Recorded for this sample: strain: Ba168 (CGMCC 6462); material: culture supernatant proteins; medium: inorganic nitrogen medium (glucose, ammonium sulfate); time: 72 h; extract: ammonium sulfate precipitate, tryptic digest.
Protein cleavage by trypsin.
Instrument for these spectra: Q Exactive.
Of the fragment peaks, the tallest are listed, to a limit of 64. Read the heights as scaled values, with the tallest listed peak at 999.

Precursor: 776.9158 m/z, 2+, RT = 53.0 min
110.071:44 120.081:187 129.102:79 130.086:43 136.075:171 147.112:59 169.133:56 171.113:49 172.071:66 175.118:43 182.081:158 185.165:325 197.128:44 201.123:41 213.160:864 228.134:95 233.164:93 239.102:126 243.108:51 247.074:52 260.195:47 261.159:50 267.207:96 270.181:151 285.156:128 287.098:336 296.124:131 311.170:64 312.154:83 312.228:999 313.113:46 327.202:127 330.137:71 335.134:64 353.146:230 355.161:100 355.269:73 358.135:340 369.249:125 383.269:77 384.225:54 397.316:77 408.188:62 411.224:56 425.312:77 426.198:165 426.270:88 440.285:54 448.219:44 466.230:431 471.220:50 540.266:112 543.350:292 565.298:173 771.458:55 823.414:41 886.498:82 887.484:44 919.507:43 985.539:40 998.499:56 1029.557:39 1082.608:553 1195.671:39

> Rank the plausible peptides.
1. DGNALPVDVEPSVIK (high, 99%)

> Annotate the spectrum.
y(1) (147.112) | y(2) (260.195) | y(5) (543.350) | y(7) (771.458) | y(8) (886.498) | y(10) (1082.608) | b(3) (287.098) | b(4) (358.135) | b(5) (471.220) | y(1)-H2O (129.102) | y(1)-NH3 (130.086) | int(GNA) (243.108) | int(PVD) (312.154) | int(PVDV) (411.224) | int(PVDVE) (540.266)

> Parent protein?
YbbR-like domain-containing protein (PV946_16990, A0AAP3YH29), residues 211 to 225 (not unique: other genes encoding it, 1).

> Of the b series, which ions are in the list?
b3, b4 and b5.

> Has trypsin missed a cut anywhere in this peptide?
No, none.

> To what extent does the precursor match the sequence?
The theoretical value, m/z 776.9145, yields a relative error of +1.7 ppm.